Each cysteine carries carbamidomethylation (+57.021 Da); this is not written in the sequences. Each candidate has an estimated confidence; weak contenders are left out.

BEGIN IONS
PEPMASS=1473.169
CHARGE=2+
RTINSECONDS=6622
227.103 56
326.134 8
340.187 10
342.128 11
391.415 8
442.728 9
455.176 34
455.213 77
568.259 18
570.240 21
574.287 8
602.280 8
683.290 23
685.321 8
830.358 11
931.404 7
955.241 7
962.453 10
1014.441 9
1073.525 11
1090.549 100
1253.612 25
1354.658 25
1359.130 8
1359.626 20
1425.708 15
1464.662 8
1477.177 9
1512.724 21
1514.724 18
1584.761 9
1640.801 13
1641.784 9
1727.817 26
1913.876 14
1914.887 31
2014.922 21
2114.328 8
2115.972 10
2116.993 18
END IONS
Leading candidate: [+42.0106]-ADPELDFTTGESGASATYPMQCSALRK (confidence 99%)
Formula: C124H193N33O46S2; Explained intensity: 84%; Backbone bonds with an ion: 15 of 26; Order not shown by the fragments: A1-D2, G10-E11, G13-A14, P19-K27
Annotation: y9+ = 1090.549; y10+ +Y = 1253.612; y11+ +T = 1354.658; y12+ +A = 1425.708; y13+ +S = 1512.724; y15+ +GA = 1640.801; y16+ +S = 1727.817; y18+ +GE = 1913.876; y19+ +T = 2014.922; y20+ +T = 2115.972; y25++ = 1359.130; b3+ +[+42.0106]-ADP = 326.134; b4+ +E = 455.176; b5+ +L = 568.259; b6+ +D = 683.290; b7+ +F = 830.358; b8+ +T = 931.404; y9-NH3+ = 1073.525; b9-H2O+ = 1014.441; parent-NH3++ = 1464.662; internal-PE = 227.103; internal-PEL = 340.187; internal-DPE = 342.128; internal-DPEL = 455.213; internal-PELDF = 602.280; y25++ 13C = 1359.626; y18+ 13C = 1914.887; y20+ 13C = 2116.993

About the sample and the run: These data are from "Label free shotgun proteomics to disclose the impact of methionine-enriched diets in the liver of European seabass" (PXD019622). The sample comes from Dicentrarchus labrax. Sample conditions: material: liver; time: 85 days of feeding. The digesting enzyme was trypsin. For these measurements the instrument was Q Exactive.